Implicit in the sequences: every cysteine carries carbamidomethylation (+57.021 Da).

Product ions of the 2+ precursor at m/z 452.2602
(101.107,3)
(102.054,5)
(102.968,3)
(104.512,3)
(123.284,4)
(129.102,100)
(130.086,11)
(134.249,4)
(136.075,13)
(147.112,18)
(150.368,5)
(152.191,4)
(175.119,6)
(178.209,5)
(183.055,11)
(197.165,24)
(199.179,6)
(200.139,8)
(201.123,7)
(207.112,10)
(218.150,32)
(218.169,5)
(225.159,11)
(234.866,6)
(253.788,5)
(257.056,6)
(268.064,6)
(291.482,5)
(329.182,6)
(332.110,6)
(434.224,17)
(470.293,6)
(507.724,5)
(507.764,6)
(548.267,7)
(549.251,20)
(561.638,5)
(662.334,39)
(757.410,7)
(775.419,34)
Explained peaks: y1 147.112, y2 218.150, y4 434.224, y5 549.251, y6 662.334, y7 775.419, b4 470.293, b7 757.410, y1-H2O 129.102, y1-NH3 130.086, y2-H2O 200.139, y2-NH3 201.123, y3-H2O 329.182, b2-NH3 225.159, a1 101.107, internal-N[Deamidated]SE 332.110, imm E 102.054
Hits:
1. KLIN[Deamidated]SEAK, near certain, 99%
Molecular formula: C39H70N10O14 | Error: -1.6 ppm | Bond coverage: 6 of 7 | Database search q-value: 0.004

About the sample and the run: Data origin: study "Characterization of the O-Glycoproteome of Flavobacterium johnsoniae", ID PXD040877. Organism(s): Flavobacterium johnsoniae UW101. Recorded for this sample: strain: UW101; extract: SDS-PAGE gel bands, trypsin digest. Proteolytic enzyme: trypsin. The measurements were made on Orbitrap Fusion Lumos.